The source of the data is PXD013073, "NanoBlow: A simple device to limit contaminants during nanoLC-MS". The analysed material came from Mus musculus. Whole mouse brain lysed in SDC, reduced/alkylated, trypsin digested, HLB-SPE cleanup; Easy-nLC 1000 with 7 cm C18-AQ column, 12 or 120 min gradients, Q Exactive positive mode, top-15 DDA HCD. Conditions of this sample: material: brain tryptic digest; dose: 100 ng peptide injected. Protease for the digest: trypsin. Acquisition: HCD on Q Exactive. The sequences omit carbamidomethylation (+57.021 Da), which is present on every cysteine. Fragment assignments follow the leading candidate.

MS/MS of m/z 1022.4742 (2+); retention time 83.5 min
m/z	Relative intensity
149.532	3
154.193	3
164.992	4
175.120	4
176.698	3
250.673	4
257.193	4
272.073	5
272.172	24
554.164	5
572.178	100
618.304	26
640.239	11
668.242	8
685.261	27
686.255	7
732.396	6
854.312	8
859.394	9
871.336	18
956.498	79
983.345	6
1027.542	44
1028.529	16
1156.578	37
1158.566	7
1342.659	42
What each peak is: 572.178 b5-17, 956.498 y8, 1027.542 y9, 1342.659 y11, 1156.578 y10, 685.261 b6-17, 618.304 y5, 272.172 y2, 871.336 b7-17, 272.073 b2-17, 175.120 y1
Shortlist:
- CQENGLWEAPQISCVPR, probability 90%
PTMs: only the fixed ones | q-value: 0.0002 | Protein match: Brevican core protein (Bcan, Q61361) | Taxon: Mus musculus | Order not fixed by the main ion series: C1-L6, P10-I12, S13-V15